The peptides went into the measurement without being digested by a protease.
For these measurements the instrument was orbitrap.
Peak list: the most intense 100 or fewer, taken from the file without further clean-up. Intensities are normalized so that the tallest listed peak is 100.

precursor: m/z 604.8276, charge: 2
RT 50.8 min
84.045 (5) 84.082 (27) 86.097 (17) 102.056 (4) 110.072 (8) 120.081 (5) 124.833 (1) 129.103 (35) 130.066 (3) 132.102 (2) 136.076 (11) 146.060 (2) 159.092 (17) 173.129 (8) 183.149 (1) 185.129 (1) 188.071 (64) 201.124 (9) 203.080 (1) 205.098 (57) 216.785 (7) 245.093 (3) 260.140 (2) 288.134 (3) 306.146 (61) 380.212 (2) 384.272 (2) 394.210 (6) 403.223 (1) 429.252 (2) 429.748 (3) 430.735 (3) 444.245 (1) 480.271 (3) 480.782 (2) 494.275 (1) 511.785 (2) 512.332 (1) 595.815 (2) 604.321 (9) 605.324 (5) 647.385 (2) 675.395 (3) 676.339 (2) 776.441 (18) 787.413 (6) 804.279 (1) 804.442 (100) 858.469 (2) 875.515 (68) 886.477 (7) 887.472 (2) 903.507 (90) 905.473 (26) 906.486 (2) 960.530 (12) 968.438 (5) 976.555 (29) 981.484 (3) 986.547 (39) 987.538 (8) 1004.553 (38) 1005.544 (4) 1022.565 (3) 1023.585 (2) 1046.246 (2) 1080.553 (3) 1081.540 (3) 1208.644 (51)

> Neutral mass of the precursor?
1207.641 Da. Working: subtract the proton mass 1.00728 from the m/z, then multiply by 2.

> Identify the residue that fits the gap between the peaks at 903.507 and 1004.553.
The two peaks differ by 101.046; this matches threonine (T), residue mass 101.048.

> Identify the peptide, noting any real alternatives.
KVRQYEVTW
Confidence: confident, 99%
Could also be: nothing close

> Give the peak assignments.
{"84.045": "imm(E-H2O)", "84.082": "imm(K-NH3)", "102.056": "imm(E)", "136.076": "imm(Y)", "159.092": "imm(W)", "173.129": "internal VT-CO", "201.124": "internal VT", "205.098": "y1", "288.134": "y2-H2O", "306.146": "y2", "384.272": "b3", "394.210": "b6-NH3++", "512.332": "b4", "595.815": "precursor-H2O++", "675.395": "b5", "776.441": "a6", "787.413": "b6-NH3", "804.442": "b6", "875.515": "a7", "886.477": "b7-NH3", "903.507": "b7", "976.555": "a8", "981.484": "y7", "986.547": "b8-H2O", "987.538": "b8-NH3", "1004.553": "b8", "1080.553": "y8", "1208.644": "precursor"}

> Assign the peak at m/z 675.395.
The identity of the m/z 675.395 peak is b5: the first 5 residues (KVRQY), charge 1+.